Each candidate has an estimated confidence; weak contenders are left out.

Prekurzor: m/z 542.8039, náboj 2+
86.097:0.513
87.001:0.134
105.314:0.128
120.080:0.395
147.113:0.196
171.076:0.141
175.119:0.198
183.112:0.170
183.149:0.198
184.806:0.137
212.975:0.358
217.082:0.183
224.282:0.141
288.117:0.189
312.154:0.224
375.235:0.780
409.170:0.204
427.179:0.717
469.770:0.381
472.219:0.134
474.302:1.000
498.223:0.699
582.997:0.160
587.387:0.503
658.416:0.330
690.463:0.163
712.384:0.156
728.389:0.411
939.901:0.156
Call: [Gln->pyro-Glu]-QVTDALVSLR (confidence 0.99)
Elemental formula: C47H81N13O16
Monoisotopic mass: 1083.5924 Da
Precursor error: +0.8 ppm
Taxon: Bos taurus
Labelled peaks:
86.097:0.513 "L/I immonium"
87.001:0.134 "none"
105.314:0.128 "none"
120.080:0.395 "none"
147.113:0.196 "none"
171.076:0.141 "none"
175.119:0.198 "y1+"
183.112:0.170 "a2+"
183.149:0.198 "none"
184.806:0.137 "none"
212.975:0.358 "none"
217.082:0.183 "int(TD)"
224.282:0.141 "none"
288.117:0.189 "int(TDA)"
312.154:0.224 "b3+"
375.235:0.780 "y3+"
409.170:0.204 "b4-H2O+"
427.179:0.717 "b4+"
469.770:0.381 "none"
472.219:0.134 "none"
474.302:1.000 "y4+"
498.223:0.699 "b5+"
582.997:0.160 "none"
587.387:0.503 "y5+"
658.416:0.330 "y6+"
690.463:0.163 "none"
712.384:0.156 "none"
728.389:0.411 "none"
939.901:0.156 "none"

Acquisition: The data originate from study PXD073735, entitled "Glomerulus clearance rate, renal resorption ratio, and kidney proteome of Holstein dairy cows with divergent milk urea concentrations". The sample is from Bos taurus. Experimental condition: strain: German Holstein; material: kidney cortex and medulla; medium: total mixed ration, 15% crude protein. Proteins were proteolysed with trypsin. Note that the instrument was Q Exactive HF.